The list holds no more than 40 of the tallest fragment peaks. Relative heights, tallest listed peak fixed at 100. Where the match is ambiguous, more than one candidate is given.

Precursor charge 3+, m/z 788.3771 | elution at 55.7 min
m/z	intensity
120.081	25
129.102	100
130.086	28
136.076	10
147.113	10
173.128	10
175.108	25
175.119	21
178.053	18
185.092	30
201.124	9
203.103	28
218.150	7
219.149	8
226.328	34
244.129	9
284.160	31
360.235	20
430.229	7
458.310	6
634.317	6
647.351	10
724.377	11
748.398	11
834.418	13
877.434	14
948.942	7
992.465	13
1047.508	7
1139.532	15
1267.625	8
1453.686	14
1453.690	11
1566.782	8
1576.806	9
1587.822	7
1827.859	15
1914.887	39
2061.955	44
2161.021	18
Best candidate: TTVFSC(+57.02)TLGEKFDETTADGRK
Confidence: firm, 99%
PTMs: carbamidomethylation on C6 | Elemental formula: C100H159N27O37S | Monoisotopic mass: 2362.1111 Da | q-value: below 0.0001 | From protein: Fatty acid-binding protein 5 (Fabp5, P55053) | Protein's organism: Rattus norvegicus | Precursor neutral mass: 2362.109 Da
Annotation:
120.08  imm. F
129.10  y1-H2O
130.09  y1-NH3
147.11  y1
173.13  int. TV-CO
175.11  a2
185.09  b2-H2O
201.12  int. TV
203.10  b2
284.16  b3-H2O
360.24  y3
634.32  y11 2+
647.35  y6
748.40  y7
834.42  y15 2+
877.43  y8
948.94  y17-H2O 2+
992.47  y9
1139.53  y10
1267.63  y11
1453.69  y13
1566.78  y14
1827.86  y16
1914.89  y17
2061.96  y18
2161.02  y19

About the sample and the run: The analysed material came from Rattus norvegicus. The study asks how androgen deprivation by orchiectomy changes the visual cortex proteome of male Brown Norway rats. It also tests whether brain-targeted estradiol delivery from DHED prodrug eye drops reverses these changes. The discovery comparison is intact (naive) versus orchiectomized rats, n=5 each; a second set compares orchiectomized rats given DHED or vehicle eye drops for 21 days. Experimental condition: strain: Brown Norway; material: visual cortex. The peptides come from proteins digested with trypsin. The instrument was Orbitrap Exploris 480.